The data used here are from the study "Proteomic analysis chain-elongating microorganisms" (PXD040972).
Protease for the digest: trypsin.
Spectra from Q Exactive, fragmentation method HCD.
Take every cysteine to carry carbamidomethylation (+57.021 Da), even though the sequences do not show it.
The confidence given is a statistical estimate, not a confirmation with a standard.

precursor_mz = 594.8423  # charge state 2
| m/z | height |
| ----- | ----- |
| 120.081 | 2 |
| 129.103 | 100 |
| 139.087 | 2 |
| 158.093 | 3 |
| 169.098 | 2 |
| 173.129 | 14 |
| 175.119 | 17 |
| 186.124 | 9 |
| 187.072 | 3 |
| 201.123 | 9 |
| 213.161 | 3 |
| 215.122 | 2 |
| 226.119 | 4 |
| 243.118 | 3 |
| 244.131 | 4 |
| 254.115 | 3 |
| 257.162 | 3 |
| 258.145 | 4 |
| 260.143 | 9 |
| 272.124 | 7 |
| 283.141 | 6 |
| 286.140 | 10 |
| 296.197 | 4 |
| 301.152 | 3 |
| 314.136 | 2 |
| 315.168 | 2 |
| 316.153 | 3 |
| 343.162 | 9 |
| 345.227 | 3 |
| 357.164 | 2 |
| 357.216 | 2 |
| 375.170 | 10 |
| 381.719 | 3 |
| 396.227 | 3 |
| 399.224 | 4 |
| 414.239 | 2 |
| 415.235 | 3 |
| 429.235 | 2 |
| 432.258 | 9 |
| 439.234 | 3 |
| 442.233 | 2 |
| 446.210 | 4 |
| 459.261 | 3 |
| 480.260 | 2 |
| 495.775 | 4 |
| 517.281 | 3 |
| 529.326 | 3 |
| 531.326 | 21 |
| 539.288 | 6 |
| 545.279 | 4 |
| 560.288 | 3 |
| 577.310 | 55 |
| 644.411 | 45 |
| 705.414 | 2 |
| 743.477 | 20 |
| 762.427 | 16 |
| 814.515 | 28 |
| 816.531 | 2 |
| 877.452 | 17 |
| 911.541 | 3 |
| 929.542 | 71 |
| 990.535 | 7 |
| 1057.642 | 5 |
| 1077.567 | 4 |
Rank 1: MKDAVIVSAVR (99%)
PTMs: none
Molecular formula: C51H93N15O15S
Intensity explained: 49%
Bonds covered: 9 of 10
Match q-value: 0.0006
Neutral mass: 1187.670 Da
Peak assignments: 175.119 y1 +R; 345.227 y3 +AV; 432.258 y4 +S; 531.326 y5 +V; 644.411 y6 +I; 743.477 y7 +V; 814.515 y8 +A; 929.542 y9 +D; 1057.642 y10 +K; 529.326 y10(2+); 260.143 b2 +MK; 375.170 b3 +D; 446.210 b4 +A; 545.279 b5 +V; 158.093 y1-17; 257.162 y2-17; 415.235 y4-17; 911.541 y9-18; 243.118 b2-17; 357.164 b3-18; 517.281 a5; 187.072 DA internal; 213.161 VI internal; 244.131 KD internal; 258.145 VSA internal; 286.140 DAV internal; 315.168 KDA internal; 357.216 VSAV internal; 399.224 DAVI internal; 414.239 KDAV internal